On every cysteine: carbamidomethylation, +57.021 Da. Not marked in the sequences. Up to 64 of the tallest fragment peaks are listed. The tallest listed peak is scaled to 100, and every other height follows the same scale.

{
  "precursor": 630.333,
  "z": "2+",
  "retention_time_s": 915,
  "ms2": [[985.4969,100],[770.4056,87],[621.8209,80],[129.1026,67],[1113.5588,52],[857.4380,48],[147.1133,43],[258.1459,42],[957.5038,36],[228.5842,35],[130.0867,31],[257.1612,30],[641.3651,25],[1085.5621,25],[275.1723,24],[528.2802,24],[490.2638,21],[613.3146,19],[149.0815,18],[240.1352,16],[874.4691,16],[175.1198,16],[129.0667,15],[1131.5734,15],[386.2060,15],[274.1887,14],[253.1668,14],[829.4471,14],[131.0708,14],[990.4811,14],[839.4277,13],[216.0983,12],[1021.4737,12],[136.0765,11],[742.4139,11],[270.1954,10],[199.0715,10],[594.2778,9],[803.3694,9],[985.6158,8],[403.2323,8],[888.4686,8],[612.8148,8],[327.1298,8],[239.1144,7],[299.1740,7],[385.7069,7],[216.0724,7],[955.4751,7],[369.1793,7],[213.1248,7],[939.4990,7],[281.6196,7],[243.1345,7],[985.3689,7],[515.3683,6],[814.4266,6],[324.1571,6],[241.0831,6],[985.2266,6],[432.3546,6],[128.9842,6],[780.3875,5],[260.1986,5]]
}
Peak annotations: 147.11 (y1 +K), 275.17 (y2 +Q), 403.23 (y3 +Q), 490.26 (y4 +S), 990.48 (y8), 270.20 (b2 +LR), 528.28 (b4 +EE), 641.37 (b5 +L), 770.41 (b6 +E), 385.71 (b6++), 857.44 (b7 +S), 985.50 (b8 +Q), 1113.56 (b9 +Q), 129.10 (y1-H2O), 130.09 (y1-NH3), 257.16 (y2-H2O), 258.15 (y2-NH3), 386.21 (y3-NH3), 253.17 (b2-NH3), 839.43 (b7-H2O), 742.41 (a6), 829.45 (a7), 957.50 (a8), 1085.56 (a9), 621.82 (prec-NH3++), 216.10 (SQ internal), 243.13 (EL internal)
Best match: LREELESQQK (0.99)
Modified residues: none | Theoretical neutral mass: 1258.6517 Da | Bonds covered: 7 of 9 | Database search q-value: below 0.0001 | Protein's organism: Homo sapiens | Observed mass: 1258.651 Da | Residues whose order the peaks leave open: L1-R2

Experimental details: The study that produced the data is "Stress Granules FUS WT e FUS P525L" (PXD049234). Derived from Homo sapiens. The sample: material: stress granule immunoprecipitate; genotype: FUS P525L; treatment: anti-GFP pull-down (GFP-G3BP1); stress: sodium arsenite 0.5 mM. Digestion protease: trypsin. Acquisition details: instrument Orbitrap Exploris 480, fragmentation HCD.